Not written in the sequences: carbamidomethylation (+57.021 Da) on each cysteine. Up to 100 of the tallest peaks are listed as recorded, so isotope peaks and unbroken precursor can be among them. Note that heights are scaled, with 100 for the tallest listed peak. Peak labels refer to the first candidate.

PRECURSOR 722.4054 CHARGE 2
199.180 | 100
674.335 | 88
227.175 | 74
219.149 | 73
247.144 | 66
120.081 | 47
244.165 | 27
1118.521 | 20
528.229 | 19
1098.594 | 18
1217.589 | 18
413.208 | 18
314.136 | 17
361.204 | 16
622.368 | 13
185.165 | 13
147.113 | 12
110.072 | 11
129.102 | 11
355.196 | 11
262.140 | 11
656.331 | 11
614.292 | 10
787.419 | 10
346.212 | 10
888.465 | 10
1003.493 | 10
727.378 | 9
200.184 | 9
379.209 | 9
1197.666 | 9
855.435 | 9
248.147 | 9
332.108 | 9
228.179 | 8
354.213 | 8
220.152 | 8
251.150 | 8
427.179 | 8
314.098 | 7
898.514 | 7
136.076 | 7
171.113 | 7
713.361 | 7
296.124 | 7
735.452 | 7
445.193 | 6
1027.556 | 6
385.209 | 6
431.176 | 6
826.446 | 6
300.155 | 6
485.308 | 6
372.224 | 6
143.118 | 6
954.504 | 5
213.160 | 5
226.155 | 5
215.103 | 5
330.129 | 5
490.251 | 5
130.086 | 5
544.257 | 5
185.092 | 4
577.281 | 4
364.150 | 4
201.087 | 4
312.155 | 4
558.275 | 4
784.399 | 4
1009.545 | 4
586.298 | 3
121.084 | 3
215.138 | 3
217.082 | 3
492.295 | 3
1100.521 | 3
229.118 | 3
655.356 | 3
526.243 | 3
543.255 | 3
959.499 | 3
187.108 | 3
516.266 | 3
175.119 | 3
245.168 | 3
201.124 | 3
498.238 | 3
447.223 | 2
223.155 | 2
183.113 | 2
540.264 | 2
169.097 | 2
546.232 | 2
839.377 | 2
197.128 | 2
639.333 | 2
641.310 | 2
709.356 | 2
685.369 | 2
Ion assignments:
  219.15 a2
  247.14 b2
  120.08 F immonium
  244.17 y2
  1098.59 y9
  622.37 y5
  147.11 y1
  110.07 H immonium
  129.10 y1-H2O
  355.20 y3-NH3
  346.21 b3
  379.21 int. HIQ
  1197.67 y10
  248.15 b2+i
  354.21 y3-H2O
  220.15 a2+i
  898.51 y7
  136.08 Y immonium
  735.45 y6
  1027.56 y8
  300.16 int. VAE
  485.31 y4
  372.22 y3
  226.16 y2-H2O
  130.09 y1-NH3
  364.15 int. AEY
  1009.55 y8-H2O
  121.08 F immonium+i
  492.30 int. LHIQ
  543.26 int. EYLH
  959.50 b8
  245.17 y2+i
  447.22 int. FVAE
  709.36 b6
Possible sequences:
  VFVAEYLHIQPK, 99%
Theoretical neutral mass: 1442.7922 Da
Share of listed intensity explained: 39%
Cleavages seen: 10 of 11
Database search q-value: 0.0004
Source protein: Glutaminyl-peptide cyclotransferase (LOC118264153, A0A9R0CXC6)
Position in protein: 333-344
Taxon: Spodoptera frugiperda
Neutral mass: 1442.796 Da

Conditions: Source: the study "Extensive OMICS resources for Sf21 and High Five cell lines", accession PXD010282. Organisms in this study: Spodoptera frugiperda and Trichoplusia ni. Sample conditions: strain: Sf21; material: cells; extract: tryptic peptides, high pH reversed-phase prefractionated; method: MaxQuant Andromeda peak list, HCD FTMS. Proteolysis: trypsin. Fragment peaks have been charge-reduced to 1+ wherever their charge could be determined.